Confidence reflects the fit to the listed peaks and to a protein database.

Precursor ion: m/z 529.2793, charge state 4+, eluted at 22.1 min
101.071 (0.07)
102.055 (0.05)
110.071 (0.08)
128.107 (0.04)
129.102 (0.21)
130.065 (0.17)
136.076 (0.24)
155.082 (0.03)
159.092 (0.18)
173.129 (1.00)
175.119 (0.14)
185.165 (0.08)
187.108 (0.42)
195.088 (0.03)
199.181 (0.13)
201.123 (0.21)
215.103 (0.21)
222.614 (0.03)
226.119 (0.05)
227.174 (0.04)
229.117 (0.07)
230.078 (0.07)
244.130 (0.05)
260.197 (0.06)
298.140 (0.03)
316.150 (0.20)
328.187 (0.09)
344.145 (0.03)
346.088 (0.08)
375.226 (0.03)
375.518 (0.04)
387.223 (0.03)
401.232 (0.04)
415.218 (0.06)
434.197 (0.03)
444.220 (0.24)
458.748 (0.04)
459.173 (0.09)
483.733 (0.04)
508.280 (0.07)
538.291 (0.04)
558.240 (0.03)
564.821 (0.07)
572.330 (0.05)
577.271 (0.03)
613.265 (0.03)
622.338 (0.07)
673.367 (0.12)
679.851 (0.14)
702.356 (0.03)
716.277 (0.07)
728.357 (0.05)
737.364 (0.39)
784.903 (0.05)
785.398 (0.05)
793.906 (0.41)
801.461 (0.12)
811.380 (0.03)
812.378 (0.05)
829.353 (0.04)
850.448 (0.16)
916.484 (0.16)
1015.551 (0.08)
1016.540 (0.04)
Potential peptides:
* SIDVILDDDLVDKTKPGDR 99%
Calculated mass: 2113.0903 Da; Precursor mass error: -1.0 ppm; Matched intensity: 73%; Backbone bonds with an ion: 14 of 18; Source protein: DNA replication licensing factor MCM3 (MCM3, P24279); Location: 273-291; Precursor neutral mass: 2113.088 Da; Stretches of unproven order: S1-I2, T14-K15, P16-D18
Explained peaks:
* 155.082 = PG internal
* 173.129 = a2
* 175.119 = y1
* 187.108 = DV-CO internal
* 199.181 = IL-CO internal
* 201.123 = b2
* 215.103 = DV internal
* 222.614 = y4²⁺
* 227.174 = IL internal
* 229.117 = ID internal
* 244.130 = DK internal
* 298.140 = b3-H2O
* 316.150 = b3
* 328.187 = IDV internal
* 344.145 = LDD internal
* 346.088 = DDD internal
* 387.223 = a4
* 401.232 = y7²⁺
* 415.218 = b4
* 444.220 = y4
* 458.748 = y8²⁺
* 459.173 = LDDD internal
* 508.280 = y9²⁺
* 564.821 = y10²⁺
* 622.338 = y11²⁺
* 673.367 = y6
* 679.851 = y12²⁺
* 728.357 = y13-H2O²⁺
* 737.364 = y13²⁺
* 784.903 = y14-H2O²⁺
* 785.398 = y14-NH3²⁺
* 793.906 = y14²⁺
* 801.461 = y7
* 850.448 = y15²⁺
* 916.484 = y8
* 1015.551 = y9

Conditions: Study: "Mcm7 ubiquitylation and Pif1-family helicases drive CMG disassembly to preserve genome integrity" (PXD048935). The biological material was derived from Saccharomyces cerevisiae. Conditions of this sample: strain: W303 background; material: cell extract immunoprecipitate; time: mid S-phase; extract: IgG immunoprecipitation, gel lane cut into 40 slices. Protease: trypsin. Instrument of acquisition: Orbitrap Exploris 480.